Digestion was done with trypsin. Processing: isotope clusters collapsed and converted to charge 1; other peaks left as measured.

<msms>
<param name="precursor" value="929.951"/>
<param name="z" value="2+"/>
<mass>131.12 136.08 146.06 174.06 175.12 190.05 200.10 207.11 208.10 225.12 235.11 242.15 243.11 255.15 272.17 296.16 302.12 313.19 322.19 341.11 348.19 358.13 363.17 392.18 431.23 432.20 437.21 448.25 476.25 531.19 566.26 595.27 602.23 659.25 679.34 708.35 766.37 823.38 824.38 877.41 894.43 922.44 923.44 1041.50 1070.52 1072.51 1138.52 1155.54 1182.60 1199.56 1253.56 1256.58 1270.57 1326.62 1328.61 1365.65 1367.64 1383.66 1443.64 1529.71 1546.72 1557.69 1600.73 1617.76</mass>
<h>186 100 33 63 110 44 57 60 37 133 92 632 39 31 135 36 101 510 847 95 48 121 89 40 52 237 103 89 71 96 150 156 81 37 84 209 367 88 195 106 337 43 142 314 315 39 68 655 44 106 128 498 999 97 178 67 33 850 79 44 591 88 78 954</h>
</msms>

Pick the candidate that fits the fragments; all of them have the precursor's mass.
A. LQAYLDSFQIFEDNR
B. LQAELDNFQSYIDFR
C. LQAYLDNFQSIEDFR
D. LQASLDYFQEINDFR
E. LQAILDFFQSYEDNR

Best fit: C
b and y ion matches: 9 for A, 7 for B, 16 for C, 7 for D and 5 for E.

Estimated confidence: confident
Labelled peaks:
175.12	y1
322.19	y2
437.21	y3
566.26	y4
679.34	y5
766.37	y6
894.43	y7
1041.50	y8
1155.54	y9
1270.57	y10
1383.66	y11
1546.72	y12
1617.76	y13
242.15	b2
313.19	b3
476.25	b4
877.41	y7-NH3
1138.52	y9-NH3
1253.56	y10-NH3
1365.65	y11-H2O
1600.73	y13-NH3
225.12	b2-NH3
296.16	b3-NH3
448.25	a4
200.10	QA internal
207.11	AY-CO internal
235.11	AY internal
348.19	AYL internal
363.17	QAY internal
392.18	YLD internal
136.08	imm(Y)